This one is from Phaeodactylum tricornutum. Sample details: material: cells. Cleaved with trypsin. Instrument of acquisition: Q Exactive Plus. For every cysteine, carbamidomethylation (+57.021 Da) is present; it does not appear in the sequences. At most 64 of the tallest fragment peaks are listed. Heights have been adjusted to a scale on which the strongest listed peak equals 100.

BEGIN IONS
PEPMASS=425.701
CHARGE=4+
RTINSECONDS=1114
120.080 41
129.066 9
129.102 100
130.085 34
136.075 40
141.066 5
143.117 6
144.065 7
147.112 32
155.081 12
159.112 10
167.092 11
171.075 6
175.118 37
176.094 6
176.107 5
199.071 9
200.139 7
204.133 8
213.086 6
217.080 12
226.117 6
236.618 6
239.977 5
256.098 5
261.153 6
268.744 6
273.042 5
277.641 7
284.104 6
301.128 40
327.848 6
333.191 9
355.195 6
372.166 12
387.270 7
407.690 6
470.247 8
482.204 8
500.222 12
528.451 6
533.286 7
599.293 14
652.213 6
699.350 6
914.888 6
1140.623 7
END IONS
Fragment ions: 147.112 (y1) | 333.191 (y2) | 470.247 (y3) | 699.350 (y5) | 407.690 (y6^2) | 301.128 (b2) | 372.166 (b3) | 500.222 (b4) | 599.293 (b5) | 129.102 (y1-H2O) | 130.085 (y1-NH3) | 482.204 (b4-H2O) | 136.075 (immonium Y)
Candidate peptides:
1. YHAQVADTDTQHWK (prob. 99%)
Formula: C75H106N22O24; Theoretical neutral mass: 1698.7750 Da; Backbone bonds with an ion: 9 of 13; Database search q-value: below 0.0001; Protein match: SBF1/SBF2 domain-containing protein (PTTT1_LOCUS29126, A0A8J9T5X1); Protein positions: 391-404; Measured neutral mass: 1698.775 Da; Stretches of unproven order: Y1-H2, A6-T8, T10-Q11